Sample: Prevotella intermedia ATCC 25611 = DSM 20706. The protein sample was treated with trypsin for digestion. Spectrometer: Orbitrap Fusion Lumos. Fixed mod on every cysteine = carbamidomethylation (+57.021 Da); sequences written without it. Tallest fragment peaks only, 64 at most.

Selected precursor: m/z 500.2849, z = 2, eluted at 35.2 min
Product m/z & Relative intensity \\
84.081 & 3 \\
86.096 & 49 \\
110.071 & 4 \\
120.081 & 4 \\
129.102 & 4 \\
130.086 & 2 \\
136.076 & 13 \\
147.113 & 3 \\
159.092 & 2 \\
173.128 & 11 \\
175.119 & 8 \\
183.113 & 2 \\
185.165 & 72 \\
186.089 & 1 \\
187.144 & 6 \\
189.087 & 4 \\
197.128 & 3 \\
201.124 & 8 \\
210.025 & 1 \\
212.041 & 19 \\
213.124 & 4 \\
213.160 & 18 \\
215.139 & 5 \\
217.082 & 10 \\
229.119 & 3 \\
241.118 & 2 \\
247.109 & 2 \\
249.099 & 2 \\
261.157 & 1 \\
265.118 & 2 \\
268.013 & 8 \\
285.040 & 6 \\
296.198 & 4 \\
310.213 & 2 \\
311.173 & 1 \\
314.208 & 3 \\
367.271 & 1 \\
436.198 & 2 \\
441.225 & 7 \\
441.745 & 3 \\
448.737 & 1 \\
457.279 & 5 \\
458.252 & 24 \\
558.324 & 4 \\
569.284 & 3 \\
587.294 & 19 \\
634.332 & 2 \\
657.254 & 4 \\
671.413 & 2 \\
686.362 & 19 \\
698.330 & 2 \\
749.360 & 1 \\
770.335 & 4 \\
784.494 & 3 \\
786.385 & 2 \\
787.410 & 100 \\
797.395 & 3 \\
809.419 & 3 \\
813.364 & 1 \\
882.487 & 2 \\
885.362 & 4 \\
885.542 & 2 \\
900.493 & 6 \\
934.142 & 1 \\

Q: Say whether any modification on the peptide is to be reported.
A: No modification to report.

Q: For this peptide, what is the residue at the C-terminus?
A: Arginine [R].

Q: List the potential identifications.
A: VITVEPWR, 0.99

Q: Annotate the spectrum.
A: y1 175.119; y3 458.252; y4 587.294; y5 686.362; y6 787.410; y7 900.493; b2 213.160; b3 314.208; y3-17 441.225; y4-18 569.284; y7-18 882.487; y7-18^2+ 441.745; b3-18 296.198; a2 185.165; TV-28 internal 173.128; TV-18 internal 183.113; IT-28 internal 187.144; IT-18 internal 197.128; TV internal 201.124; IT internal 215.139; VE internal 229.119; imm L/I 86.096; imm W 159.092

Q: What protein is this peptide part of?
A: Succinate dehydrogenase (CTM58_08180, A0A2M8TVS3), residues 100 to 107 (shared; other genes: 4).

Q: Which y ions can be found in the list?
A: y1, y3, y4, y5, y6 and y7.